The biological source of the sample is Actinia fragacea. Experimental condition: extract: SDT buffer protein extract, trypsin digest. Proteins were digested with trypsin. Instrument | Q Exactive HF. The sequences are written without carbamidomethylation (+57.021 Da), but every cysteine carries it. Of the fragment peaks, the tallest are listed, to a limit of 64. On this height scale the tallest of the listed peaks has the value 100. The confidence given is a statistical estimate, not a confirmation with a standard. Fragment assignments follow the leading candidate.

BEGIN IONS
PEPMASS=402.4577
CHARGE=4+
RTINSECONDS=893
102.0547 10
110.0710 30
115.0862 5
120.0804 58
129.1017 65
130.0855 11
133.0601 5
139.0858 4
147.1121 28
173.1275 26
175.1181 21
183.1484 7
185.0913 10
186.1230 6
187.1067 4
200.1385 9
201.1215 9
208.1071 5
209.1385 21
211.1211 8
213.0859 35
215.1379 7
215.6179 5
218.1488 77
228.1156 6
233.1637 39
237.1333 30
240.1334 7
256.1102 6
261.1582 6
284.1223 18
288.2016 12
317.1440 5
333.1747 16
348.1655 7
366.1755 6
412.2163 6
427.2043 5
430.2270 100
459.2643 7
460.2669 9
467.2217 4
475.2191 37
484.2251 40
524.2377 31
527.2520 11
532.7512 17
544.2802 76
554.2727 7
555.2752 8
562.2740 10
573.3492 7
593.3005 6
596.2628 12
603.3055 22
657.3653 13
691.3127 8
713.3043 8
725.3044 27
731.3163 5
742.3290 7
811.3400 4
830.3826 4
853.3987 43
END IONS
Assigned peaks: 102.0547 -> imm. E, 110.0710 -> imm. H, 129.1017 -> y1-H2O+, 130.0855 -> y1-NH3+, 147.1121 -> y1+, 185.0913 -> internal PD-CO, 200.1385 -> y2-H2O+, 201.1215 -> y2-NH3+, 209.1385 -> a2+, 213.0859 -> internal PD, 215.6179 -> y4++, 218.1488 -> y2+, 237.1333 -> b2+, 284.1223 -> internal PDA, 333.1747 -> y3+, 348.1655 -> b3-H2O+, 366.1755 -> b3+, 412.2163 -> y4-H2O+, 427.2043 -> b7++, 430.2270 -> y4+, 467.2217 -> b4+, 475.2191 -> b8-H2O++, 484.2251 -> b8++, 524.2377 -> b9-NH3++, 532.7512 -> b9++, 596.2628 -> b5+, 725.3044 -> b6+, 853.3987 -> b7+
ID: HVETEEKNPLPDAK, probability 0.99
Modified residues: none
Intensity explained: 61%
Backbone bonds with an ion: 12 of 13
Source protein: Microtubule-associated protein futsch-like (LOC116298974, A0A6P8ICI1)
Location: 326-339
Precursor neutral mass: 1605.802 Da
Residues the ladder does not order: H1-V2